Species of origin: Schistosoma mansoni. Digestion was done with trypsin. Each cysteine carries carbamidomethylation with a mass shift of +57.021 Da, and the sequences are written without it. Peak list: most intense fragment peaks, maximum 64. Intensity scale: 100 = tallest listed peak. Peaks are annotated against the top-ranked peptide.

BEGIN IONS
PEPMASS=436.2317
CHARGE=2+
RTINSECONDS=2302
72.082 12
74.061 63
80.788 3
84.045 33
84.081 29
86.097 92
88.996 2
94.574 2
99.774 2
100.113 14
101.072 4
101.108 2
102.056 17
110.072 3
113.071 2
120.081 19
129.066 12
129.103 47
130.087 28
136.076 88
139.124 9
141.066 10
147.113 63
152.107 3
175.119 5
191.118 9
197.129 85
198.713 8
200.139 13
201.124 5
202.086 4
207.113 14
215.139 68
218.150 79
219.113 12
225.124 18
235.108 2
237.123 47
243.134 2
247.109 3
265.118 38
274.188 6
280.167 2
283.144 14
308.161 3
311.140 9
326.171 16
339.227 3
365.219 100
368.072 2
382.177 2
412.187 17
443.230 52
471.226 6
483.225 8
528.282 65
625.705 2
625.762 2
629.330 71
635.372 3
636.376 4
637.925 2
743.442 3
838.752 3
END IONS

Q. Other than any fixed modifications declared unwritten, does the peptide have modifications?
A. None.

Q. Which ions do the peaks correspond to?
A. y1 at 147.11, y2 at 218.15, y3 at 365.22, y4 at 528.28, y5 at 629.33, b2 at 243.13, y1-H2O at 129.10, y1-NH3 at 130.09, y2-H2O at 200.14, y2-NH3 at 201.12, b2-H2O at 225.12, b3-H2O at 326.17, a1 at 102.06, a2 at 215.14, int. FA-CO at 191.12, int. FA at 219.11, int. TY-CO at 237.12, int. TY-H2O at 247.11, int. TY at 265.12, int. YF-CO at 283.14, int. YF at 311.14, int. YFA at 382.18, int. TYF at 412.19, int. TYFA at 483.23, immonium T at 74.06, immonium E-H2O at 84.05, immonium K-NH3 at 84.08, immonium L/I at 86.10, immonium K at 101.11, immonium F at 120.08, immonium Y at 136.08

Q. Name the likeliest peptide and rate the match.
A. ELTYFAK
Match confidence: 0.99

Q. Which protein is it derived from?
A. Phosphoglycerate kinase (PGK, P41759), residues 191 to 197 (not unique: other genes encoding it, 1).

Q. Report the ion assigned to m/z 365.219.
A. The m/z 365.219 peak is y3, meaning the last 3 residues (FAK), charge 1+.

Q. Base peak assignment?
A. m/z 365.219 = y3; the last 3 residues (FAK), charge 1+.

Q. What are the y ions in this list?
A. y1, y2, y3, y4 and y5.